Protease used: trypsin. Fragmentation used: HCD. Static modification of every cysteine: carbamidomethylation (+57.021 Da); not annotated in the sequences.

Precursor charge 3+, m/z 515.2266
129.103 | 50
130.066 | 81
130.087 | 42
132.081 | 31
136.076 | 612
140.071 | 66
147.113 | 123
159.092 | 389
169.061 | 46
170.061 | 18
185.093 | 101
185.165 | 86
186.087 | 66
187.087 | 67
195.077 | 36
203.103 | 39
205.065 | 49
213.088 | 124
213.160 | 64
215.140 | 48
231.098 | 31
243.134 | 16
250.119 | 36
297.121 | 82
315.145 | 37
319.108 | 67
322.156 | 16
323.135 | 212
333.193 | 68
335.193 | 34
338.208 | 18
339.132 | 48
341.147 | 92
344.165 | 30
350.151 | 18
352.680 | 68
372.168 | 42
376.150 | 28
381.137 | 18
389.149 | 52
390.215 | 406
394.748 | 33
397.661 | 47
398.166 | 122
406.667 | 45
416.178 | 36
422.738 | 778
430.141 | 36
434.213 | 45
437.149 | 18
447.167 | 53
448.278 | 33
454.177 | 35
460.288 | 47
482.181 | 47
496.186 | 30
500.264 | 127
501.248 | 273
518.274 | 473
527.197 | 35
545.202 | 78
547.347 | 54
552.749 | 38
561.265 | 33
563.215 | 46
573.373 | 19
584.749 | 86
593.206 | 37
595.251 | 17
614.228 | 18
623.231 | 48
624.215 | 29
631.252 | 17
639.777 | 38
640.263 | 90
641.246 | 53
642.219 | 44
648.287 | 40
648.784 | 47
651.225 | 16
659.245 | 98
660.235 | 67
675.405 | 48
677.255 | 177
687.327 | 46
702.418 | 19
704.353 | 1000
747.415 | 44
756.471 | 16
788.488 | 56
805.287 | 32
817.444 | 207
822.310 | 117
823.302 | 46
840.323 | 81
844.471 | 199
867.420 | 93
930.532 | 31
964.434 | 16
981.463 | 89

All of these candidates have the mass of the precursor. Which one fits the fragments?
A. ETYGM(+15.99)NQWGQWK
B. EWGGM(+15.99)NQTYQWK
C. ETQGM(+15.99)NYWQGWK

ETQGM(+15.99)NYWQGWK, labeled C. The counts of b and y ions that match are 7 for A, 2 for B and 14 for C.

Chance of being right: 99%
Fragment matches: y(5) 704.353, Imm-Y 136.076, y(4) 518.274, y(3) 390.215, Imm-W 159.092, y(4)-NH3 501.248, b(6) 677.255, y(4)-H2O 500.264, b(2)-H2O 213.088, y(1) 147.113, b(4)-H2O 398.166, b(7)-H2O 822.310, b(6)-H2O 659.245, y(6) 867.420, b(3)-H2O 341.147, y(7) 981.463, y(9)-NH3++ 584.749, b(7) 840.323, b(5)-H2O 545.202, y(5)++ 352.680, y(2) 333.193, b(6)-NH3 660.235, int GM(+15.99)N 319.108, int QG 186.087, int QGM(+15.99)N 447.167, y(1)-H2O 129.103, int GM(+15.99) 205.065, y(10)-NH3++ 648.784, y(5)-NH3 687.327, b(7)-NH3 823.302, b(5) 563.215, y(6)++ 434.213, int WQG 372.168, y(1)-NH3 130.087, a(2) 203.103, int WQ 315.145, b(4) 416.178, b(2) 231.098, y(5)-NH3++ 344.165, int YW 350.151, y(7)-NH3 964.434, int YW-CO 322.156